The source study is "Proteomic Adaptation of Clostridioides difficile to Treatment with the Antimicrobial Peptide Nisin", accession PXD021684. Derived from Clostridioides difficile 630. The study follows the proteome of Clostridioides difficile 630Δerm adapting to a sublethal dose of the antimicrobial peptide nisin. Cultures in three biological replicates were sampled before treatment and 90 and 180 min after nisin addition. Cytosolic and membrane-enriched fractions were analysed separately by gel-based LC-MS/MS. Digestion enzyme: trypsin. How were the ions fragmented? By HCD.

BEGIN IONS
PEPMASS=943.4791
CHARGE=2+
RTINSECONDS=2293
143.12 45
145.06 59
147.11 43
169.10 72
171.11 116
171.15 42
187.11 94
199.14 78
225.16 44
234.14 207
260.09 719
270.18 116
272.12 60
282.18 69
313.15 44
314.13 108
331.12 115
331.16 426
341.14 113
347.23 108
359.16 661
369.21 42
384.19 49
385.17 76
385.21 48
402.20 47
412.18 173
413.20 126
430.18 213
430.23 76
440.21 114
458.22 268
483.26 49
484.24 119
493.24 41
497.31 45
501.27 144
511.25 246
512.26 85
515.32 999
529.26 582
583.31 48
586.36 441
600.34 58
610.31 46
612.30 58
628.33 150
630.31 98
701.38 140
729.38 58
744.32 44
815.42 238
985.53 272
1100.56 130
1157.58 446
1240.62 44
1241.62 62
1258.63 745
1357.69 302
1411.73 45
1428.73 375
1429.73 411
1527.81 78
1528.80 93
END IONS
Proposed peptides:
#1 SGDVVAVTGDGINDAPALSK (secure, 99%)
Modified residues: none
Theoretical neutral mass: 1884.9429 Da
Cleavages seen: 16 of 19
Source protein: P-type Ca(2+) transporter (CD630_16370, Q186J2)
Residues: 649-668
Protein's organism: Clostridioides difficile
Measured neutral mass: 1884.944 Da
Residues the ladder does not order: S1-G2, G11-I12, P16-A17
Assignments: 147.11 -> y1 | 234.14 -> y2 | 347.23 -> y3 | 515.32 -> y5 | 586.36 -> y6 | 701.38 -> y7 | 815.42 -> y8 | 985.53 -> y10 | 1100.56 -> y11 | 1157.58 -> y12 | 1258.63 -> y13 | 1357.69 -> y14 | 1428.73 -> y15 | 1527.81 -> y16 | 145.06 -> b2 | 260.09 -> b3 | 359.16 -> b4 | 458.22 -> b5 | 529.26 -> b6 | 628.33 -> b7 | 729.38 -> b8 | 497.31 -> y5-H2O | 1240.62 -> y13-H2O | 341.14 -> b4-H2O | 440.21 -> b5-H2O | 511.25 -> b6-H2O | 610.31 -> b7-H2O | 331.16 -> a4 | 501.27 -> a6 | 600.34 -> a7 | 143.12 -> internal VA-CO | 169.10 -> internal AP | 171.11 -> internal VA | 171.15 -> internal VV-CO | 199.14 -> internal VV | 270.18 -> internal VVA | 272.12 -> internal GDV | 282.18 -> internal PAL | 331.12 -> internal TGDG | 369.21 -> internal PALS | 385.21 -> internal DVVA | 1241.62 -> y13-H2O iso1 | 1429.73 -> y15 iso1